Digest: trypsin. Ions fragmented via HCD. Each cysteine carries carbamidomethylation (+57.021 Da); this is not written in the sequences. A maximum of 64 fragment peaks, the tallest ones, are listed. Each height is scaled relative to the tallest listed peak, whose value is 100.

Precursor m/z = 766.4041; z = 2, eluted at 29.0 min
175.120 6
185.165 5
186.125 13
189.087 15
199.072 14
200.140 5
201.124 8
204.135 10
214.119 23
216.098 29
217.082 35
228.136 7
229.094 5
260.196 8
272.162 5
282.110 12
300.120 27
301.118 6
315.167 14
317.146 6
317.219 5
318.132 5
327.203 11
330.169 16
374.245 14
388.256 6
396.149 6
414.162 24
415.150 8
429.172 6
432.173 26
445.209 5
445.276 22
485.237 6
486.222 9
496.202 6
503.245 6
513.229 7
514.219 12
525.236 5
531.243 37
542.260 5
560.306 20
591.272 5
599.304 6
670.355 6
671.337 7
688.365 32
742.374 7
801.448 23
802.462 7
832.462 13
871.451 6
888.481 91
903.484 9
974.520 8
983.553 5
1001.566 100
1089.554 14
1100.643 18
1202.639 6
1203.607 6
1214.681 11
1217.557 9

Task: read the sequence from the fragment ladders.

Precursor (2+) at m/z 766.4041: neutral mass 1530.794 Da.

y series, read from the C-terminus, starting from water plus a proton (19.018):
y2 260.196: +241.178 = possibly K + L/I
y3 374.245: +114.049 = N
y4 445.276: +71.031 = A
y5 560.306: +115.030 = D
y6 688.365: +128.059 = Q
y7 801.448: +113.083 = L/I
y8 888.481: +87.033 = S
y9 1001.566: +113.085 = L/I
y10 1100.643: +99.077 = V
y11 1214.681: +114.038 = N
How far from the last y ion to MH+? 317.12 = possibly M + W

b ions, from the N-terminus, starting at a proton (1.007):
b2 217.082: +216.075 = possibly D + T, or E + S
b3 318.132: +101.050 = T
b4 432.173: +114.041 = N
b5 531.243: +99.070 = V

Sequence with mass gaps: {216.075}TNVLSLQDAN{241.178}. I and L are not distinguished.

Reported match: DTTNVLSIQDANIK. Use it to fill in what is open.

Gap 216.075 -> DT (216.075)
Gap 241.178 -> IK (241.179)
Total: 1530.789 Da calculated, 1530.794 Da from the precursor.

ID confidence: 99%
Fragment matches:
186.125 NV-CO internal
189.087 a2
199.072 b2-H2O
200.140 NI-CO internal
201.124 LS internal
214.119 NV internal
216.098 TN internal
217.082 b2
228.136 NI internal
260.196 y2
300.120 b3-H2O
315.167 TNV internal
317.146 TTN internal
318.132 b3
327.203 NVL internal
374.245 y3
414.162 b4-H2O
415.150 b4-NH3
429.172 QDAN internal
432.173 b4
445.276 y4
503.245 a5
513.229 b5-H2O
514.219 b5-NH3
531.243 b5
560.306 y5
670.355 y6-H2O
671.337 y6-NH3
688.365 y6
801.448 y7
871.451 y8-NH3
888.481 y8
983.553 y9-H2O
1001.566 y9
1100.643 y10
1214.681 y11